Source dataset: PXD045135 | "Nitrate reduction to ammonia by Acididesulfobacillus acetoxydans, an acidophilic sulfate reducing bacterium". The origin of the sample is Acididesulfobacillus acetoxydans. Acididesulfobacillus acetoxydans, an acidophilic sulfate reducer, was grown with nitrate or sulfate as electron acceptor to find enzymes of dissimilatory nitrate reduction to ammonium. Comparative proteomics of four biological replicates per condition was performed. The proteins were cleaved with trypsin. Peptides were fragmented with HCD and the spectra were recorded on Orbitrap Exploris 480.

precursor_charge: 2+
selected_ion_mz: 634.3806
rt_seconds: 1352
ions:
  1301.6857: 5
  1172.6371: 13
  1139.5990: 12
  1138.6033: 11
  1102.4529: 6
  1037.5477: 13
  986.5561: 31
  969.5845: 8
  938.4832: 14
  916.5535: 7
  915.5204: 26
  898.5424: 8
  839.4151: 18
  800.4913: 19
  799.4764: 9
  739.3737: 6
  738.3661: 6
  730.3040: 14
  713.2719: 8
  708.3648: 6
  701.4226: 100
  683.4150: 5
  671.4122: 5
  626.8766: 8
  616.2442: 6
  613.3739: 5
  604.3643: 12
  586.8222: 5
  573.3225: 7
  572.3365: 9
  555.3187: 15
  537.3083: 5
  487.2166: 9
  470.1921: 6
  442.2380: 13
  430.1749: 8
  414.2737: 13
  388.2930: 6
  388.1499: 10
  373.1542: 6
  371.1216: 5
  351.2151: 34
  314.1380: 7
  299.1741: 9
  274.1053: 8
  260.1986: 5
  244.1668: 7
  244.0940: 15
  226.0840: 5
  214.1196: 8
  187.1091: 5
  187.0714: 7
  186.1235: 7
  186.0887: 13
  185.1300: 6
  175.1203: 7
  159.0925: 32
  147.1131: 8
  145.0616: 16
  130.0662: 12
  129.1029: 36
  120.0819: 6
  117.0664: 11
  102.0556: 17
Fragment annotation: 147.1131 [y1+ +K], 260.1986 [y2+ +L], 414.2737 [y4+ +PG], 572.3365 [y6+ +SA], 671.4122 [y7+ +V], 799.4764 [y8+ +Q], 898.5424 [y9+ +V], 969.5845 [y10+ +A], 186.0887 [b2+ +AN], 299.1741 [b3+ +I], 129.1029 [y1-H2O+], 555.3187 [y6-NH3+]
What it could be:
  ANIAVQVSAPGLK (90%)
Modified residues: none | Chemical formula: C56H98N16O17 | Calculated mass: 1266.7296 Da | Error: +13.4 ppm | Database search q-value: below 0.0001 | Measured neutral mass: 1266.747 Da
Another precursor seems to contribute: SGENVNEWADVPSEKLK/3 at m/z 634.65, with 145.0616 [b2+], 274.1053 [b3+], 388.1499 [b4+], 388.2930 [y3+], 487.2166 [b5+], 701.4226 [y6+], 730.3040 [b7+], 800.4913 [y7+], 915.5204 [y8+], 986.5561 [y9+], 1102.4529 [b10+], 1172.6371 [y10+], 1301.6857 [y11+]